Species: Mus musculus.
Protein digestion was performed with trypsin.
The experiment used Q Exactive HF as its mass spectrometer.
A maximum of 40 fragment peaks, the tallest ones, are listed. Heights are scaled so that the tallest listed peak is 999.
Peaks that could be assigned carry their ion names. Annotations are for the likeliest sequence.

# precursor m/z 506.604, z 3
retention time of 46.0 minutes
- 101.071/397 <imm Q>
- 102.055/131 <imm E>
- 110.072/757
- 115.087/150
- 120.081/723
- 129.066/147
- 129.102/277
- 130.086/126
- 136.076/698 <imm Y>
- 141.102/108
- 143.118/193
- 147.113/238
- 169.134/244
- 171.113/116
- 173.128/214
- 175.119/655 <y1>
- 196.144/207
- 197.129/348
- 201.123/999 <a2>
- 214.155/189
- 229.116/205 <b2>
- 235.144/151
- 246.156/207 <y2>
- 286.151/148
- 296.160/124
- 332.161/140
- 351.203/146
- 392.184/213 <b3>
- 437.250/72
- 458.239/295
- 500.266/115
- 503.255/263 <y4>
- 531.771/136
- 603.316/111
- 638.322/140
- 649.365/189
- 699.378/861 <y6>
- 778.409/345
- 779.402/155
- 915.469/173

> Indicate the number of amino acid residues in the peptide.
A total of 13 residues.

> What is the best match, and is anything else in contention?
DLYVSIQPVQEAR, probability 0.90

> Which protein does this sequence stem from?
RNA 3'-terminal phosphate cyclase (RtcA, Q9D7H3), residues 224 to 236.

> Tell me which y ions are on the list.
y1, y2, y4 and y6.